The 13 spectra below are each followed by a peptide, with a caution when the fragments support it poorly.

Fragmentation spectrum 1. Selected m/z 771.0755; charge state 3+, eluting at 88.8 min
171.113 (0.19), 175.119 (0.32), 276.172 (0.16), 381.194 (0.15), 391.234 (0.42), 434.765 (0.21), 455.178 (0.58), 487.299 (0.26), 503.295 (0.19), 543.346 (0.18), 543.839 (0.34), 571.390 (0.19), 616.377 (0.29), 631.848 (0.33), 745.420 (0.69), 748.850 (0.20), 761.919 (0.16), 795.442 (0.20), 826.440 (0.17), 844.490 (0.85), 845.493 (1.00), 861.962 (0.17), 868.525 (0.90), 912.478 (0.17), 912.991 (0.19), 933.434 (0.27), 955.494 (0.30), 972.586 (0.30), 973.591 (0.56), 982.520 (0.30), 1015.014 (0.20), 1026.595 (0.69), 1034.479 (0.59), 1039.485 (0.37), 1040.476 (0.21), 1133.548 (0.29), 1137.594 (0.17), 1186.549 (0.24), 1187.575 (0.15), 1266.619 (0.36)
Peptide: unknown

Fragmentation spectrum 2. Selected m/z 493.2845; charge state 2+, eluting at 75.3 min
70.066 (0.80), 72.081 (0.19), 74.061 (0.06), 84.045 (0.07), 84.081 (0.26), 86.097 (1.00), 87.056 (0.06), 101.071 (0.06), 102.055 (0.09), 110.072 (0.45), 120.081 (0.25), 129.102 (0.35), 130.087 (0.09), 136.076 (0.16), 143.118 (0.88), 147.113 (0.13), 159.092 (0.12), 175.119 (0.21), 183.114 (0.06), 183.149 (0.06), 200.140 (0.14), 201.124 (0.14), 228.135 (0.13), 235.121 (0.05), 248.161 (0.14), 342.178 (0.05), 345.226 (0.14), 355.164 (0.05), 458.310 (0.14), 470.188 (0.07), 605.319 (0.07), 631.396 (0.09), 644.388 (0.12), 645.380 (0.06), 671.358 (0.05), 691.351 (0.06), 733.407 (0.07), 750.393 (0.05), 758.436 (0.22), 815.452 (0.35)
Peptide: [Carbamidomethyl]-LGNWLAVR (probable)
Molecular formula: C45H72N14O11; Source protein: Tight junction protein 2 (TJP2, Q9UDY2); Location: 642-649; Order taken from the database: A6-V7
Fragment ions:
86.097 → imm L/I
143.118 → a1
815.452 → y7
758.436 → y6
175.119 → y1
72.081 → imm V
200.140 → a2
458.310 → y4
345.226 → y3
228.135 → b2
159.092 → imm W
644.388 → y5
87.056 → imm N
342.178 → b3

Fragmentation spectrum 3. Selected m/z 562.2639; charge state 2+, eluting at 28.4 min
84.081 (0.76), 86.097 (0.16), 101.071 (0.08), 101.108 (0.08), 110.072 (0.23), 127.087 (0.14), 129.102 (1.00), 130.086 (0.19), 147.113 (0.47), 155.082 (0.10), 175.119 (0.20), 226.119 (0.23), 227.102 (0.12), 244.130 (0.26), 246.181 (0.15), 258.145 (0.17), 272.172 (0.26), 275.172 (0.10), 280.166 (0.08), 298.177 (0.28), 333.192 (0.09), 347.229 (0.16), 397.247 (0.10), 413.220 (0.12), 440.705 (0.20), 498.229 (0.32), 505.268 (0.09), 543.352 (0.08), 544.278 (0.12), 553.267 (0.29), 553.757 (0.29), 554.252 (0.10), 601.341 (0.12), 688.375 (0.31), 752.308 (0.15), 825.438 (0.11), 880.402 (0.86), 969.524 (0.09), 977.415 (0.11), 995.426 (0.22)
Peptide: KDPEQEVEK + a sodium ion in place of a proton (+21.982 Da) (site open) (uncertain)
Fragment ions:
129.102 → y1-H2O
880.402 → y7
84.081 → imm K-NH3
147.113 → y1
553.757 → parent-NH3²⁺
244.130 → b2
226.119 → b2-H2O
995.426 → y8
440.705 → y7²⁺
130.086 → y1-NH3
258.145 → y2-H2O
227.102 → b2-NH3
977.415 → b8
101.108 → a1
101.071 → imm Q

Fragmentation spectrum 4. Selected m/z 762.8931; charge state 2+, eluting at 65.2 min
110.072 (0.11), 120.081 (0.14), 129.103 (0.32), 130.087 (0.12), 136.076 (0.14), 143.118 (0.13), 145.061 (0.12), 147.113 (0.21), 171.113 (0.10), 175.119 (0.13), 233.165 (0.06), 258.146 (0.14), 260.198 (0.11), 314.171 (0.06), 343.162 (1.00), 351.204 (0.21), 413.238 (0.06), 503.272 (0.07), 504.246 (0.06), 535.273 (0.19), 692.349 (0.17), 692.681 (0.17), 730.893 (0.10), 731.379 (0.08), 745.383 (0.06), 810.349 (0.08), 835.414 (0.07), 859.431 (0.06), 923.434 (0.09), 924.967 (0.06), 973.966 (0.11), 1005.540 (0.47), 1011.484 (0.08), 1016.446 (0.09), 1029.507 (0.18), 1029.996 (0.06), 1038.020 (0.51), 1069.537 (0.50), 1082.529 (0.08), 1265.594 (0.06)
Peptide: AVD[Carbamidomethyl]IPHM[Oxidation]DIEALK (uncertain); or [Carbamidomethyl]-AVDIPHM[Oxidation]DIEALK (outside chance)
Source protein: Large ribosomal subunit protein uL1 (RPL10A, P62906); Location: 79-91
Fragment ions, assuming the first:
343.162 → b3
1069.537 → y9
1005.540 → y9-CH4SO
129.103 → y1-H2O
147.113 → y1
535.273 → y9²⁺
143.118 → a2
130.087 → y1-NH3
110.072 → imm H
260.198 → y2
171.113 → b2
730.893 → parent-CH4SO²⁺
503.272 → y9-CH4SO²⁺
1265.594 → b11
314.171 → int IEA

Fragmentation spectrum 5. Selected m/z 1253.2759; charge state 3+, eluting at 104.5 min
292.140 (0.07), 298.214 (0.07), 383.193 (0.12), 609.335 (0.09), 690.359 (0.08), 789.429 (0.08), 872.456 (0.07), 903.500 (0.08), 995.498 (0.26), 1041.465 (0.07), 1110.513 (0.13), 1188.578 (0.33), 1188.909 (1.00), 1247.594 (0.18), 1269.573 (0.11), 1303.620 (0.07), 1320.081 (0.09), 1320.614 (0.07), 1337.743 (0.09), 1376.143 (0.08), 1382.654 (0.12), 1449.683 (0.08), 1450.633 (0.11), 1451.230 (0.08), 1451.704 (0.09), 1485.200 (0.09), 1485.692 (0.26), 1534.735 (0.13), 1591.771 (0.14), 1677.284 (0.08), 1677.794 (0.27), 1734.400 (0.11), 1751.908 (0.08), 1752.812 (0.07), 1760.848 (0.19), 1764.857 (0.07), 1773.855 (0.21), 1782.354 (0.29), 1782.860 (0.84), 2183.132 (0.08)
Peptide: GHPLGDIVAFLTSTEPQYGQGILSQDAWESLFSR and a calcium ion in place of two protons (+37.947 Da), position not fixed by the fragments (uncertain)
Fragment ions:
1188.909 → y32³⁺+i
1782.860 → y32²⁺+i
1188.578 → y32³⁺
1782.354 → y32²⁺
1677.794 → y30²⁺+i
995.498 → y8
1485.692 → y26²⁺+i
1773.855 → y32-NH3²⁺
1247.594 → parent-NH3³⁺
1591.771 → y14-NH3
1110.513 → y9
1534.735 → y27²⁺
383.193 → int PLGD
609.335 → y5
1485.200 → y26²⁺
1677.284 → y30²⁺
1376.143 → y24²⁺
690.359 → b7
789.429 → b8
1449.683 → y25²⁺
292.140 → b3

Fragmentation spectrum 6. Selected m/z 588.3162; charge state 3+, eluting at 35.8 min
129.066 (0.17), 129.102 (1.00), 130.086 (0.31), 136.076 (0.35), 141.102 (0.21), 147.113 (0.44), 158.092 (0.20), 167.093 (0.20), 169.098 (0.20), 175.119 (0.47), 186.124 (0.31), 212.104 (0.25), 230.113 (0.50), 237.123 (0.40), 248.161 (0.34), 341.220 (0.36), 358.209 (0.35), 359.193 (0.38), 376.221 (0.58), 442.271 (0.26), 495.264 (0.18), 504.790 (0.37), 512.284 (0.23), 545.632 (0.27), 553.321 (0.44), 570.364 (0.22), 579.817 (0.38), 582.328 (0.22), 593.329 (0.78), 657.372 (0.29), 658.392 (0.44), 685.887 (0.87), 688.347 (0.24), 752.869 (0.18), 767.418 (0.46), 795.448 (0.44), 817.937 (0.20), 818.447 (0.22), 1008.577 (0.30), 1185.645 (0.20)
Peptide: GATYGKPVH[Carbamidomethyl]HGVNQLK (favoured)
Fragment ions:
129.102 → y1-H2O
685.887 → y12²⁺
593.329 → y10²⁺
230.113 → b3
767.418 → y13²⁺
795.448 → y7
658.392 → y6
147.113 → y1
136.076 → imm Y
186.124 → int GK
130.086 → y1-NH3
657.372 → y11²⁺
545.632 → y14³⁺
212.104 → b3-H2O
688.347 → b13²⁺
1185.645 → y10
817.937 → y14²⁺
495.264 → y8²⁺
129.066 → b2

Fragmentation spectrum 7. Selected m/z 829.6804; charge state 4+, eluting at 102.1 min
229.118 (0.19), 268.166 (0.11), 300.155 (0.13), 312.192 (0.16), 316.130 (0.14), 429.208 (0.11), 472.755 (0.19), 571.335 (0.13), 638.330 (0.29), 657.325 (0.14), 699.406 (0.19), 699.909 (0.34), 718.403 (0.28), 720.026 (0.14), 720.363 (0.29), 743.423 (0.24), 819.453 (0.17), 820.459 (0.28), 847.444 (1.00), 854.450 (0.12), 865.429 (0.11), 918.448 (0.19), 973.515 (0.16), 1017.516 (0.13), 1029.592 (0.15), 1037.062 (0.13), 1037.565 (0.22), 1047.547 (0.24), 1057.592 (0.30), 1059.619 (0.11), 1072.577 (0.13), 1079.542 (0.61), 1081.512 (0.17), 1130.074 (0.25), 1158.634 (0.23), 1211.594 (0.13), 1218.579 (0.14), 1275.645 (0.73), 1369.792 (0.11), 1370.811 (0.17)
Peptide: IRFPGFEPLTPW[Dioxidation]ILDLLGHYAVM[Oxidation]NNPTR (outside chance)
Fragment ions:
847.444 → b7
1079.542 → y18²⁺
1057.592 → b9
720.363 → y18³⁺+i
718.403 → b6
1130.074 → y19²⁺
1047.547 → y18-CH4SO²⁺
1158.634 → b10
918.448 → y8
229.118 → int LD
472.755 → b8²⁺
819.453 → a7
1081.512 → y9
312.192 → int PLT
1029.592 → a9
1218.579 → y10
657.325 → int PW[Dioxidation]ILD
316.130 → int PW[Dioxidation]
720.026 → y18³⁺
1017.516 → y9-CH4SO
571.335 → b5
1211.594 → y11-CH4SO
854.450 → y8-CH4SO
865.429 → y15²⁺

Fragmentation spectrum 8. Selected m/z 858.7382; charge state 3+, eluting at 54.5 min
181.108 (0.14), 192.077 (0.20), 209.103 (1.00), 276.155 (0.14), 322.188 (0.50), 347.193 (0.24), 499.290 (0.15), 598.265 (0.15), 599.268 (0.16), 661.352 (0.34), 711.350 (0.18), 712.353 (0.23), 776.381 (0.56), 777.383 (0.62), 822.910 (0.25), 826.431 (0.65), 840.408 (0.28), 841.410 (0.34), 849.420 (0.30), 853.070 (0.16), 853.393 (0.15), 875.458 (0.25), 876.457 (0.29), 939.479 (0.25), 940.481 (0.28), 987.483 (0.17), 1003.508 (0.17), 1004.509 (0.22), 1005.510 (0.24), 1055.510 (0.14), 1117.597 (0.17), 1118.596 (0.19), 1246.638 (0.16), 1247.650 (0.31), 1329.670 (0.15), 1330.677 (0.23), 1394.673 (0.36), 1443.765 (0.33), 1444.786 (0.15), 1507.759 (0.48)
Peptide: ADKDYHFKVDN[Deamidated]DENEHQLSLR (outside chance); or ADKDYHFKVDNDEN[Deamidated]EHQLSLR (outside chance); or ADKDYHFKVDNDENEHQLSLR picked at isotope +1 (outside chance)
Fragment ions, assuming the first:
849.420 → y14²⁺
840.408 → y14-H2O²⁺
987.483 → b8-H2O
853.070 → parent-NH3³⁺

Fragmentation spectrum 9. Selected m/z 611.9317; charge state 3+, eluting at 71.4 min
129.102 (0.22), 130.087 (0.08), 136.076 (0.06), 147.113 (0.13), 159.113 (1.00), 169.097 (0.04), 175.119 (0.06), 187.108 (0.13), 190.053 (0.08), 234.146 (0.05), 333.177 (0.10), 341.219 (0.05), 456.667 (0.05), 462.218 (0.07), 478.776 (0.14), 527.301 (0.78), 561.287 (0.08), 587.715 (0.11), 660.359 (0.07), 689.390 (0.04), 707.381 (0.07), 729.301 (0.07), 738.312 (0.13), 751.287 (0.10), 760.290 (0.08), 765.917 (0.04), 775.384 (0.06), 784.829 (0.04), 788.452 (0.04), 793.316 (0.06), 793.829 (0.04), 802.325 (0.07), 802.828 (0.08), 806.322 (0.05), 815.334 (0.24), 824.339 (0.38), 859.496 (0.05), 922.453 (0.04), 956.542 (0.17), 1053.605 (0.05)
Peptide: SVGDGETVEFDVVEGEK, carrying a potassium ion in place of a proton (+37.956 Da) at an undetermined site (probable)
Fragment ions:
159.113 → a2
824.339 → y15²⁺
815.334 → y15-H2O²⁺
129.102 → y1-H2O
187.108 → b2
738.312 → y13²⁺
147.113 → y1
333.177 → y3
130.087 → y1-NH3
561.287 → y5
462.218 → y4
660.359 → y6
775.384 → y7
922.453 → y8
169.097 → b2-H2O

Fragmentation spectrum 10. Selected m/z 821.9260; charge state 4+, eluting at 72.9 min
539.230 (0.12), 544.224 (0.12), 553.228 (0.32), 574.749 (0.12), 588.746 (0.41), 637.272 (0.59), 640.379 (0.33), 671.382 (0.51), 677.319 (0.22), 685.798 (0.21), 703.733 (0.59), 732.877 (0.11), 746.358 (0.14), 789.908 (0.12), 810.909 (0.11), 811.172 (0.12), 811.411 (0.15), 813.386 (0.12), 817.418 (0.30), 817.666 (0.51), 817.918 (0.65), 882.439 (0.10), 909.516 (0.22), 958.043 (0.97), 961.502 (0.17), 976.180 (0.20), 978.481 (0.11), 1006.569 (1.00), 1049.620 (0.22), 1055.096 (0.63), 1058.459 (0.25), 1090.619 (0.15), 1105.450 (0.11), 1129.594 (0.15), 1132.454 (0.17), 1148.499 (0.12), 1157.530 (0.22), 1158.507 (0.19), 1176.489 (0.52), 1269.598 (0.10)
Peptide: ESAAPAAAPTAEAPPPSVVTRPEPQALPSPAIR with a potassium ion in place of a proton (+37.956 Da) (unlocalised) (uncertain)
Fragment ions:
1006.569 → y19²⁺
958.043 → y18²⁺
817.918 → parent-NH3⁴⁺+i
1055.096 → y20²⁺
703.733 → y20³⁺
1176.489 → b13
671.382 → y19³⁺
817.666 → parent-NH3⁴⁺
640.379 → y6
817.418 → parent-H2O⁴⁺
909.516 → y17²⁺
1049.620 → y10
976.180 → y29³⁺
1090.619 → y21²⁺
1148.499 → a13
1105.450 → b12

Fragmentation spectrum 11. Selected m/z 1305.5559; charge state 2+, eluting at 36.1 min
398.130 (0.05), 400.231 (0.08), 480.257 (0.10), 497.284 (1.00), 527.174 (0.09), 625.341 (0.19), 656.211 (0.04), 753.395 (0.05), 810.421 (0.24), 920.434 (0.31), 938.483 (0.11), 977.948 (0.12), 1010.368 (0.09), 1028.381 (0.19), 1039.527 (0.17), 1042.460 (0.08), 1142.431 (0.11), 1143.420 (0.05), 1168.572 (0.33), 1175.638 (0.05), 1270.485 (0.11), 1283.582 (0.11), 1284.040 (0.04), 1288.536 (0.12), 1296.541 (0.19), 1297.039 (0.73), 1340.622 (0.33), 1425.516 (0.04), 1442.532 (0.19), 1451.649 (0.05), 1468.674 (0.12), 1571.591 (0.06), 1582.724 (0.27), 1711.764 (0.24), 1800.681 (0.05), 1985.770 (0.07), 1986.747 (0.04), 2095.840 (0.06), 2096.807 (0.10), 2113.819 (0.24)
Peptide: [Glu->pyro-Glu]-EDGNEEDKENQGDETQGQQPPQR (favoured)
Fragment ions:
497.284 → y4
1297.039 → parent-NH3²⁺
1168.572 → y10
1340.622 → y12
920.434 → y16²⁺
1582.724 → y14
2113.819 → b19
810.421 → y7
1711.764 → y15
1442.532 → b13
1296.541 → parent-H2O²⁺
625.341 → y5
1028.381 → b9
1039.527 → y9
977.948 → y17²⁺
1468.674 → y13
1270.485 → b11
1142.431 → b10
938.483 → y8
480.257 → y4-NH3
2096.807 → b19-NH3
1010.368 → b9-H2O
527.174 → b5
400.231 → y3
1042.460 → y18²⁺
1985.770 → b18
398.130 → b4
1451.649 → y13-NH3
753.395 → y6
1800.681 → b16
656.211 → b6
1425.516 → b13-NH3

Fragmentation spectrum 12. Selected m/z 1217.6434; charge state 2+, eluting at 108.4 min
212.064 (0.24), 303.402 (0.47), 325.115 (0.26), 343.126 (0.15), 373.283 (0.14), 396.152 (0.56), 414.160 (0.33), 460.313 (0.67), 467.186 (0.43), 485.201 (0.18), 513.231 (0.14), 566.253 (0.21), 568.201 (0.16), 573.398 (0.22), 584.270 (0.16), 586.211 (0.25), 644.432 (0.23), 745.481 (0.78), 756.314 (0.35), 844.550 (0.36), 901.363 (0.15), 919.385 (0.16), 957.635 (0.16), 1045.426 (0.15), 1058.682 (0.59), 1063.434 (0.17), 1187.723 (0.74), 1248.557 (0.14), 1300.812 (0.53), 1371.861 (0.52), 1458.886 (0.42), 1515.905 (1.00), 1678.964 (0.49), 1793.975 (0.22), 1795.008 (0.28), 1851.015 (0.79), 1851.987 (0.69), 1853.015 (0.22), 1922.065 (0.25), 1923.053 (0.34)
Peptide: AVSD[Dehydrated]ASAGDYGSAIETLVTAISLIK (uncertain); or AVS[Dehydrated]DASAGDYGSAIETLVTAISLIK (outside chance); or AVSDAS[Dehydrated]AGDYGSAIETLVTAISLIK (outside chance)
Source protein: Cleavage and polyadenylation specificity factor subunit 6 (CPSF6, Q16630); Location: 432-456
Fragment ions, assuming the first:
1515.905 → y15
1851.015 → y18
745.481 → y7
1187.723 → y11
460.313 → y4
1058.682 → y10
1300.812 → y12
1371.861 → y13
1678.964 → y16
1458.886 → y14
844.550 → y8
756.314 → b9
1923.053 → y19+i
1922.065 → y19
644.432 → y6
573.398 → y5
1793.975 → y17
566.253 → b7-H2O
1063.434 → b12
919.385 → b10
957.635 → y9
584.270 → b7
343.126 → int SD[Dehydrated]AS
901.363 → b10-H2O
1045.426 → b12-H2O
513.231 → b6
373.283 → y3

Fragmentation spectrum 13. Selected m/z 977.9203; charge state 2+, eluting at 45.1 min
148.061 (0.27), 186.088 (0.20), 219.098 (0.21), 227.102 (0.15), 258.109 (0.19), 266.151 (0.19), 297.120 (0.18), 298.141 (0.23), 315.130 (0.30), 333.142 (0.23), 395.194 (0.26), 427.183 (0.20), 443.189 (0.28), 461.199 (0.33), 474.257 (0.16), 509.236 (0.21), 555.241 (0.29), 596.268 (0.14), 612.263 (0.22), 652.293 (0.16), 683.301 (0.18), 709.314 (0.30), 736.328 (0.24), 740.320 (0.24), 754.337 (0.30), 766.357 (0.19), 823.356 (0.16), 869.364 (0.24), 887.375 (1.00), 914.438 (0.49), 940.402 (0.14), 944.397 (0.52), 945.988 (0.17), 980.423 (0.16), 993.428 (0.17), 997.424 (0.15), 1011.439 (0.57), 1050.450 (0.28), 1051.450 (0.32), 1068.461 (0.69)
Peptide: [Carbamidomethyl]-AADPPAENSSAPEAEQGGAE (outside chance); or AAD[Carbamidomethyl]PPAENSSAPEAEQGGAE (outside chance); or AADPPAE[Carbamidomethyl]NSSAPEAEQGGAE (outside chance)
Fragment ions, assuming the first:
887.375 → y9
1068.461 → b11
461.199 → y5
1051.450 → b11-H2O+i
709.314 → b7
315.130 → b3
555.241 → int PEAEQ
443.189 → y5-H2O
1050.450 → b11-H2O
148.061 → y1
395.194 → int PPAE
869.364 → y9-H2O
333.142 → y4
298.141 → int PAE
612.263 → int PEAEQG
219.098 → y2
509.236 → b5
427.183 → int PEAE
186.088 → int QG
266.151 → int PPA
258.109 → y3-H2O
297.120 → b3-H2O
823.356 → b8
227.102 → int PE
997.424 → b10
596.268 → int PPAENS
940.402 → y10-H2O

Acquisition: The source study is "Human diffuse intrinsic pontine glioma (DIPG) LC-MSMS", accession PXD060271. Source organism: Homo sapiens. Protein cleavage by trypsin. These are HCD spectra acquired on Q Exactive HF.